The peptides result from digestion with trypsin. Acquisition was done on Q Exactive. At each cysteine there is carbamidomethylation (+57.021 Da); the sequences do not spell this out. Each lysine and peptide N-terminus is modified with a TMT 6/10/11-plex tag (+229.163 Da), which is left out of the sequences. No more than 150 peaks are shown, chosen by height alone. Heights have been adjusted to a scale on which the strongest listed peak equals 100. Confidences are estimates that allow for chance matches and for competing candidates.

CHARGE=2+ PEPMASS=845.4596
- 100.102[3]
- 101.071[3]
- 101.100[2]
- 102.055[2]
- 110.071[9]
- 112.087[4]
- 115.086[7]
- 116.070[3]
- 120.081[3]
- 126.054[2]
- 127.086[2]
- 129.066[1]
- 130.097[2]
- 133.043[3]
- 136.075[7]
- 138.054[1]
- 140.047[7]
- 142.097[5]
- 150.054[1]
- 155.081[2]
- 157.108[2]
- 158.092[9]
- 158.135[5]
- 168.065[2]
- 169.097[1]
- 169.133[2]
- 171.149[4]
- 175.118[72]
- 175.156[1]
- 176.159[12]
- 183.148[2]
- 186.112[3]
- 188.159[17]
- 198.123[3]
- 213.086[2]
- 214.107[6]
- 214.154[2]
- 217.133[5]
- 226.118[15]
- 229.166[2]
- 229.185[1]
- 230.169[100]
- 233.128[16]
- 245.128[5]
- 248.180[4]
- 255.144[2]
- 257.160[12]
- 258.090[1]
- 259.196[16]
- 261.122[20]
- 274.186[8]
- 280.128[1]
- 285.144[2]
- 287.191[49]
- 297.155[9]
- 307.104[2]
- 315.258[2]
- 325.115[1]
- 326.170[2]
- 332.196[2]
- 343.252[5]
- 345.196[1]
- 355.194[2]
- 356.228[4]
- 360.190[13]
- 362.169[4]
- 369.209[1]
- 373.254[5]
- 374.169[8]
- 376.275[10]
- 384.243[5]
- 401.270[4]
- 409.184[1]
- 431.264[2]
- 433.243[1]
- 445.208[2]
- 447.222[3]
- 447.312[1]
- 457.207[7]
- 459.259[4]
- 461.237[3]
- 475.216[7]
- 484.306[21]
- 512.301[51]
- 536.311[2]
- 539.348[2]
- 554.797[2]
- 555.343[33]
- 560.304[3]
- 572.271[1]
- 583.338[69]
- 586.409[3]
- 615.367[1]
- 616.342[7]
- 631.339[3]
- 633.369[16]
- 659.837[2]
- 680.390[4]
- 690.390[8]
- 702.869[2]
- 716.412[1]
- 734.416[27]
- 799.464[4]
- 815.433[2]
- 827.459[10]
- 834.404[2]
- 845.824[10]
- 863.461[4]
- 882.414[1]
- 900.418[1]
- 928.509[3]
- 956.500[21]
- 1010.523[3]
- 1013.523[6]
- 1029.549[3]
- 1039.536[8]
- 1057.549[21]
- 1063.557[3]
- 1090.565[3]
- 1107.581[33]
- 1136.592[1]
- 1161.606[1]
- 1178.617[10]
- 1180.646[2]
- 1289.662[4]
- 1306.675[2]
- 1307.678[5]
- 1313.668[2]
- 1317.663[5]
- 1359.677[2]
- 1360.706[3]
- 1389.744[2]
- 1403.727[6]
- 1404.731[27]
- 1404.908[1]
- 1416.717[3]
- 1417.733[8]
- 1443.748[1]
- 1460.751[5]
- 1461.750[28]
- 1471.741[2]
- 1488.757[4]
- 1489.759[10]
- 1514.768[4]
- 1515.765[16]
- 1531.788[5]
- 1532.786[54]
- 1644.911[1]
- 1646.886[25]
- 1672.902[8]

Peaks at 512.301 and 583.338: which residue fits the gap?
The distance between the peaks is 71.037, which fits the residue mass of alanine (A), 71.037.

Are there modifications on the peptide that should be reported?
No, none.

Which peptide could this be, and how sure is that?
1. GPQAPFETPYVVR | 99%

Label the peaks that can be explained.
y1 175.118
y2 274.186
y3 373.254
y4 536.311
y5 633.369
y6 734.416
y7 863.461
y8 1010.523
y9 1107.581
y10 1178.617
y11 1306.675
y12 1403.727
b1 287.191
b2 384.243
b3 512.301
b4 583.338
b5 680.390
b6 827.459
b7 956.500
b8 1057.549
b10 1317.663
y1-H2O 157.108
y1-NH3 158.092
y2-NH3 257.160
y3-NH3 356.228
y5-NH3 616.342
y6-H2O 716.412
b8-H2O 1039.536
b9-H2O 1136.592
a1 259.196
a3 484.306
a4 555.343
a6 799.464
a7 928.509
a8 1029.549
a10 1289.662
internal-AP 169.097
internal-PQ-CO 198.123
internal-PF-CO 217.133
internal-PQ 226.118
internal-PY-CO 233.128
internal-PF 245.128
internal-PY 261.122
internal-PQA 297.155
internal-PYV 360.190
internal-TPY 362.169
internal-PFE 374.169
internal-APFE 445.208
internal-PYVV 459.259
internal-TPYV 461.237
internal-PFET 475.216
internal-PFETP 572.271
immonium Q 101.071
immonium E 102.055
immonium R-NH3 112.087
immonium F 120.081
immonium Y 136.075
whole tag 230.169

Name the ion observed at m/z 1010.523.
The ion observed at m/z 1010.523 is y8. It represents the last 8 residues (FETPYVVR), charge 1+.